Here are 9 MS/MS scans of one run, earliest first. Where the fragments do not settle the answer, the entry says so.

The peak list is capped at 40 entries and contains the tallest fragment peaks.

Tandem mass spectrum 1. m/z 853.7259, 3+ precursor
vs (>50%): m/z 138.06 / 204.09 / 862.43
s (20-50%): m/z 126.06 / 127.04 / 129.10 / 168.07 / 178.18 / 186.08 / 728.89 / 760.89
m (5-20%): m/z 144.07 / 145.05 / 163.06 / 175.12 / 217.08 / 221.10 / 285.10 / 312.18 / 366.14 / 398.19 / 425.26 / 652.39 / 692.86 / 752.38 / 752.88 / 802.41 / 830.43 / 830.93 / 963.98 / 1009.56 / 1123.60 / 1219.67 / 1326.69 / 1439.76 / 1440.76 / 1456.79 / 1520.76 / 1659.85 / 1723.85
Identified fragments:
* 175.12 = y1+ +R
* 312.18 = y2+ +H
* 425.26 = y3+ +L
* 652.39 = y5+ +QV
* 1009.56 = y9+
* 1123.60 = y10+ +N
* 285.10 = b2+ +M[Oxidation]H
* 398.19 = b3+ +I
* 221.10 = b2-CH4SO+
* 138.06 = oxonium HexNAc fragment
* 144.07 = oxonium HexNAc fragment
* 168.07 = oxonium HexNAc-2H2O
* 186.08 = oxonium HexNAc-H2O
* 204.09 = oxonium HexNAc
* 366.14 = oxonium HexHexNAc
* 760.89 = Y0++
* 862.43 = Y1++
* 963.98 = Y2++
* 1723.85 = Y1+
Possible identities:
* M[Oxidation]HINGSNVQVLHR plus an N-glycan near 1038 Da; its composition is open 90%
Precursor neutral mass: 2558.156 Da

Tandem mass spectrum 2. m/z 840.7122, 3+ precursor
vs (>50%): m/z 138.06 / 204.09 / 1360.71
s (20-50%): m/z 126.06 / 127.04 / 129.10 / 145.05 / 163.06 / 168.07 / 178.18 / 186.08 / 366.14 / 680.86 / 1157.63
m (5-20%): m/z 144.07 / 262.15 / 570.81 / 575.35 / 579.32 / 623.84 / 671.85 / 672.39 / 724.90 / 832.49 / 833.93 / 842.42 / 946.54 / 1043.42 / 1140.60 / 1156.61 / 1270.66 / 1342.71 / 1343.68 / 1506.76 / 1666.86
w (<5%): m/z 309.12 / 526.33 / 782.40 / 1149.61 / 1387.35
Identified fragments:
* 262.15 = y2+ +SR
* 575.35 = y5+ +TVI
* 832.49 = y8+ +GTV
* 946.54 = y9+ +N
* 309.12 = b3-NH3+
* 138.06 = oxonium HexNAc fragment
* 144.07 = oxonium HexNAc fragment
* 168.07 = oxonium HexNAc-2H2O
* 186.08 = oxonium HexNAc-H2O
* 204.09 = oxonium HexNAc
* 366.14 = oxonium HexHexNAc
* 579.32 = Y0++
* 680.86 = Y1++
* 782.40 = Y2++
* 1157.63 = Y0+
* 1360.71 = Y1+
* 1506.76 = Y1+Fuc+
Possible identities:
* NPN[Glycan:HexNAc2Hex5Fuc1]GTVTVISR 90%
Elemental formula: C100H170N18O56
Monoisotopic mass: 2519.1008 Da
Precursor neutral mass: 2519.115 Da

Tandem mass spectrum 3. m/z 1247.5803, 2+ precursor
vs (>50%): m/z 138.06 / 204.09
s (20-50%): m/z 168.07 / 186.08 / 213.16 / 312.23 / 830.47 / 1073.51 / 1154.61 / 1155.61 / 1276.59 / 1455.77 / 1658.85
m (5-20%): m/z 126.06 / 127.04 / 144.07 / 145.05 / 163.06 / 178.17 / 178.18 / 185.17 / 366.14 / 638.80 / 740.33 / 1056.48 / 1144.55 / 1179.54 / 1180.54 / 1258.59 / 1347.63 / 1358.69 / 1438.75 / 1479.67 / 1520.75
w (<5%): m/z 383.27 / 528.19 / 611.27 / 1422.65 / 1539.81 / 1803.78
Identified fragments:
* 1073.51 = y10+
* 1144.55 = y11+ +A
* 213.16 = b2+ +VL
* 312.23 = b3+ +V
* 383.27 = b4+ +A
* 1056.48 = y10-NH3+
* 185.17 = a2+
* 138.06 = oxonium HexNAc fragment
* 144.07 = oxonium HexNAc fragment
* 168.07 = oxonium HexNAc-2H2O
* 186.08 = oxonium HexNAc-H2O
* 204.09 = oxonium HexNAc
* 366.14 = oxonium HexHexNAc
* 528.19 = oxonium Hex2HexNAc
* 1455.77 = Y0+
* 1658.85 = Y1+
* 611.27 = PPSEEA internal
Possible identities:
* VLVAPPSEEANTTK with an N-glycan of about 1038 Da, composition not settled 90%
Precursor neutral mass: 2493.146 Da

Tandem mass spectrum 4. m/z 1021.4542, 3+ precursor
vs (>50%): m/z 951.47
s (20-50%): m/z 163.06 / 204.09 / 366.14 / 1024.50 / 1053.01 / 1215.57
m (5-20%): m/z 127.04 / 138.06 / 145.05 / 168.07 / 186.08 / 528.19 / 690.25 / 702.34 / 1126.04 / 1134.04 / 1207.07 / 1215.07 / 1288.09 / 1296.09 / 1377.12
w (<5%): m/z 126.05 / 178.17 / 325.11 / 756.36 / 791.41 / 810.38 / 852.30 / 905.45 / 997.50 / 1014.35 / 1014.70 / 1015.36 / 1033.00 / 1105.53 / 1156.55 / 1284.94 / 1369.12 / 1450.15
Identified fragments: no ion series assigned
Possible identities: no confident match
Precursor neutral mass: 3061.341 Da

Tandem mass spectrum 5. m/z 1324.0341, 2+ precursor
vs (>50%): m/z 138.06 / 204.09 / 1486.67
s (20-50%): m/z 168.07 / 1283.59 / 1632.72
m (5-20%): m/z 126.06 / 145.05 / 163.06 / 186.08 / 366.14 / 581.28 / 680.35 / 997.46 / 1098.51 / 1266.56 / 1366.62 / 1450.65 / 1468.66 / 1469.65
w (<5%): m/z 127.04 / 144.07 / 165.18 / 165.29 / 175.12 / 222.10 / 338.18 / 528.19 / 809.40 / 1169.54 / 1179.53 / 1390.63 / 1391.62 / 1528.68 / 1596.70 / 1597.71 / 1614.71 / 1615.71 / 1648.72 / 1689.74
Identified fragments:
* 175.12 = y1+ +R
* 338.18 = y2+ +Y
* 581.28 = y4+ +GW
* 680.35 = y5+ +V
* 809.40 = y6+ +E
* 997.46 = y8+ +GM
* 1098.51 = y9+ +T
* 1169.54 = y10+ +A
* 138.06 = oxonium HexNAc fragment
* 144.07 = oxonium HexNAc fragment
* 168.07 = oxonium HexNAc-2H2O
* 186.08 = oxonium HexNAc-H2O
* 204.09 = oxonium HexNAc
* 366.14 = oxonium HexHexNAc
* 528.19 = oxonium Hex2HexNAc
* 1283.59 = Y0+
* 1486.67 = Y1+
* 1632.72 = Y1+Fuc+
* 1689.74 = Y2+
Possible identities:
* N[Glycan:HexNAc2Hex5Fuc1]ATGMEVGWYR as its M+1 isotope 90%
Elemental formula: C108H168N18O56S
Monoisotopic mass: 2645.0572 Da
Precursor neutral mass: 2646.054 Da (M+1 peak)

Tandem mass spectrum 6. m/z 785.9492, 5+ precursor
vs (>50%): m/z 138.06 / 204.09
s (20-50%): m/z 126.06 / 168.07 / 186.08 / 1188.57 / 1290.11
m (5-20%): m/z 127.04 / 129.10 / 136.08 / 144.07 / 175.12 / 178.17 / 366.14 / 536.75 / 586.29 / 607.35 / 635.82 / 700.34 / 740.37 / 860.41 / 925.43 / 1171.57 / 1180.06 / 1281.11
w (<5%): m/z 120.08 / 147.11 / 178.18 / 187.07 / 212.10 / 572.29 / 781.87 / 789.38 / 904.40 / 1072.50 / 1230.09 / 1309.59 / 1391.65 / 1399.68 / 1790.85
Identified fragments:
* 147.11 = y1+ +K
* 925.43 = b8+
* 1072.50 = b9+ +F
* 536.75 = b9++
* 1171.57 = b10+ +V
* 635.82 = b11++ +V
* 1399.68 = b12+ +E
* 700.34 = b12++
* 781.87 = b13++ +Y
* 1790.85 = b15+ +ID
* 129.10 = y1-H2O+
* 138.06 = oxonium HexNAc fragment
* 144.07 = oxonium HexNAc fragment
* 168.07 = oxonium HexNAc-2H2O
* 186.08 = oxonium HexNAc-H2O
* 204.09 = oxonium HexNAc
* 366.14 = oxonium HexHexNAc
* 860.41 = Y1+++
* 1290.11 = Y1++
* 1391.65 = Y2++
* 120.08 = immonium F
* 136.08 = immonium Y
Possible identities:
* HNFRPGTDFVVEYIDSNHTK, glycosylated (about 1550 Da of glycan, composition uncertain) 90%
Precursor neutral mass: 3924.710 Da

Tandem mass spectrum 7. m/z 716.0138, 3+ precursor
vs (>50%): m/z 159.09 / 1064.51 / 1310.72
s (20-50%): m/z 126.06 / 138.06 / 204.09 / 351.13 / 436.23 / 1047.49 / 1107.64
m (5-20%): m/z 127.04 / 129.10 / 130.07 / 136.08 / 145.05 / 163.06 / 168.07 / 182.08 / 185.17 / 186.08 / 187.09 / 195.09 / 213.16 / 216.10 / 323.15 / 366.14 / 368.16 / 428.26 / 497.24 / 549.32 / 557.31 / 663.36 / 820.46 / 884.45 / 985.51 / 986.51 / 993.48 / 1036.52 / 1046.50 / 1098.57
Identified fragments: no ion series assigned
Possible identities: no reliable match
Precursor neutral mass: 2145.020 Da

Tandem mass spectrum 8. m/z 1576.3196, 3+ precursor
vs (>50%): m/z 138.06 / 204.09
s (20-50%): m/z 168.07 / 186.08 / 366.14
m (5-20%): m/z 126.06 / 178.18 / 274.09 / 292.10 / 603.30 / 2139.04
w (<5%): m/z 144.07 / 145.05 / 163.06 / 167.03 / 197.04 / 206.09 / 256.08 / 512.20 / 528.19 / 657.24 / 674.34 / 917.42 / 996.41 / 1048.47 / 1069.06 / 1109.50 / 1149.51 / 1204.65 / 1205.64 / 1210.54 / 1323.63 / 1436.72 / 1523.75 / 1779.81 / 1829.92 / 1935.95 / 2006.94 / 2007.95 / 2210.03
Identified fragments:
* 603.30 = y5+
* 674.34 = y6+ +A
* 917.42 = y8+ +NE
* 1048.47 = y9+ +M
* 1149.51 = y10+ +T
* 138.06 = oxonium HexNAc fragment
* 144.07 = oxonium HexNAc fragment
* 168.07 = oxonium HexNAc-2H2O
* 186.08 = oxonium HexNAc-H2O
* 204.09 = oxonium HexNAc
* 366.14 = oxonium HexHexNAc
* 528.19 = oxonium Hex2HexNAc
* 2006.94 = Y0+
* 2210.03 = Y1+
* 2007.95 = Y0+ isotope
Possible identities:
* AVISMLNETMNEAPEETK with an N-glycan of about 2718 Da, composition not settled, taking the precursor as the M+2 isotope peak 90%
Precursor neutral mass: 4725.937 Da

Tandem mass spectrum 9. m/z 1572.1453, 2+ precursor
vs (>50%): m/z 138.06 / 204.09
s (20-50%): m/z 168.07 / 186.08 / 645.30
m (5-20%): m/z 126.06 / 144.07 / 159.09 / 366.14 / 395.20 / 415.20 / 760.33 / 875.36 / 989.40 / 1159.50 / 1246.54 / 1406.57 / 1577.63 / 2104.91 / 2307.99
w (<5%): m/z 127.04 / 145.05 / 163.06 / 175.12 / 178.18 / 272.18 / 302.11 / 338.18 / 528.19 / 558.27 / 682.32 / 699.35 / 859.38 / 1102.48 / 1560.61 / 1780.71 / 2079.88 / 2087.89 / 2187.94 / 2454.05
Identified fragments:
* 175.12 = y1+ +R
* 338.18 = y2+ +Y
* 395.20 = y3+ +G
* 558.27 = y4+ +Y
* 645.30 = y5+ +S
* 760.33 = y6+ +D
* 875.36 = y7+ +D
* 989.40 = y8+ +N
* 1102.48 = y9+ +L
* 1159.50 = y10+ +G
* 1246.54 = y11+ +S
* 1406.57 = y12+ +C[Carbamidomethyl]
* 1577.63 = y14+ +GN
* 415.20 = b3+ +LDW
* 699.35 = b6+ +LGN
* 859.38 = b7+ +C[Carbamidomethyl]
* 1560.61 = y14-NH3+
* 682.32 = b6-NH3+
* 138.06 = oxonium HexNAc fragment
* 144.07 = oxonium HexNAc fragment
* 168.07 = oxonium HexNAc-2H2O
* 186.08 = oxonium HexNAc-H2O
* 204.09 = oxonium HexNAc
* 366.14 = oxonium HexHexNAc
* 528.19 = oxonium Hex2HexNAc
* 2104.91 = Y0+
* 2307.99 = Y1+
* 2454.05 = Y1+Fuc+
* 302.11 = DW internal
* 159.09 = immonium W
Possible identities:
* LDWLGN[Glycan:HexNAc2Hex3Fuc1]C[Carbamidomethyl]SGLNDDSYGYR 90%
Elemental formula: C130H195N27O61S
Monoisotopic mass: 3142.2707 Da
From protein: Sodium/potassium-transporting ATPase subunit beta-1 (Atp1b1, P14094)
Protein's organism: Mus musculus
Precursor neutral mass: 3142.276 Da

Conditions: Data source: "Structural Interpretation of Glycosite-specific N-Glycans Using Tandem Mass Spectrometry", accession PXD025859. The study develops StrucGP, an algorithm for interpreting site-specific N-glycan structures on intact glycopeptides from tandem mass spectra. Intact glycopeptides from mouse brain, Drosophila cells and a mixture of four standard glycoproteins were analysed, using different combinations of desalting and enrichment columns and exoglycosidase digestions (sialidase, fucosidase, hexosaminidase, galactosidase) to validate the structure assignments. Sample details: organism: Mus musculus; material: brain; treatment: hexosaminidase. The protease used was trypsin. Measured on Orbitrap Fusion Lumos (HCD).